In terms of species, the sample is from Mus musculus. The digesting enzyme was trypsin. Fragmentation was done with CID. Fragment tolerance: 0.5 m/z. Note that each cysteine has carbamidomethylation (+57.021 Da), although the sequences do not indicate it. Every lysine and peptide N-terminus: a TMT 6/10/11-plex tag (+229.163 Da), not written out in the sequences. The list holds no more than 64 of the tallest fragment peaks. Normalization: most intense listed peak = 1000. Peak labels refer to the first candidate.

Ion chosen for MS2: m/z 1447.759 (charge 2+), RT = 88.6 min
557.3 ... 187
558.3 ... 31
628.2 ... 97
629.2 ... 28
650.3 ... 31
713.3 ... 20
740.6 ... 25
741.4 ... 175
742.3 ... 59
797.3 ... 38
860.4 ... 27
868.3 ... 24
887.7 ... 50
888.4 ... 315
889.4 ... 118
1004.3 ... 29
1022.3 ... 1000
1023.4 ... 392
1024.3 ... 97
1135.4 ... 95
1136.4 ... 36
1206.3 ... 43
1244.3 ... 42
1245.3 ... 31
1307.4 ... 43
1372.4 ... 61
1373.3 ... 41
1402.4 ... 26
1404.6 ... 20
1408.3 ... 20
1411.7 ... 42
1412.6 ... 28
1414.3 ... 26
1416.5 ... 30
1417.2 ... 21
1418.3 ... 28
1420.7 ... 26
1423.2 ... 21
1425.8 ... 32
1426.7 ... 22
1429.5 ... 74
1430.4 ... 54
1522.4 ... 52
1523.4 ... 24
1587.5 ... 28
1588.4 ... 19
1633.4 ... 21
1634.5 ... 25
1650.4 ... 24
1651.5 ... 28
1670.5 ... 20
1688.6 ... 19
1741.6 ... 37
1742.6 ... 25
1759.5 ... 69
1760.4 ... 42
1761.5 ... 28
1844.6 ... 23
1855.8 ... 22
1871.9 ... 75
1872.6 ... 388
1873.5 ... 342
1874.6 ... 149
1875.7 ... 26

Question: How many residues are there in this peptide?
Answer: The peptide has 24 residues.

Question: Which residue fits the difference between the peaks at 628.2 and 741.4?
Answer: The interval measures 113.2 and matches leucine or isoleucine (L/I), residue mass 113.1.

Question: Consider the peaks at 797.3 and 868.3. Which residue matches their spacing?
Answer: Spacing 71.0 -> alanine (A), residue mass 71.0.

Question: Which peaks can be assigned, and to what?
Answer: 650.3 y4, 797.3 y5, 868.3 y6, 1022.3 y8, 1135.4 y9, 1206.3 y10, 1307.4 y11, 1522.4 y14, 557.3 b3, 628.2 b4, 741.4 b5, 888.4 b6, 1244.3 b9, 1372.4 b10, 1429.5 b11, 1587.5 b13, 1688.6 b14, 1872.6 b16, 1411.7 b11-H2O, 1670.5 b14-H2O, 1741.6 b15-H2O, 1855.8 b16-NH3, 713.3 a5, 860.4 a6, 558.3 b3 isotope, 629.2 b4 isotope, 742.3 b5 isotope, 889.4 b6 isotope, 1023.4 y8 isotope, 1136.4 y9 isotope, 1245.3 b9 isotope, 1373.3 b10 isotope, 1430.4 b11 isotope, 1523.4 y14 isotope, 1588.4 b13 isotope, 1873.5 b16 isotope

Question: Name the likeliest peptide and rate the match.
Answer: VLDALFPCVQGGTTAIPGAFGCGK 99%

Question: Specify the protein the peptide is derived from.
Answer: V-type proton ATPase catalytic subunit A (Atp6v1a, P50516), residues 233 to 256.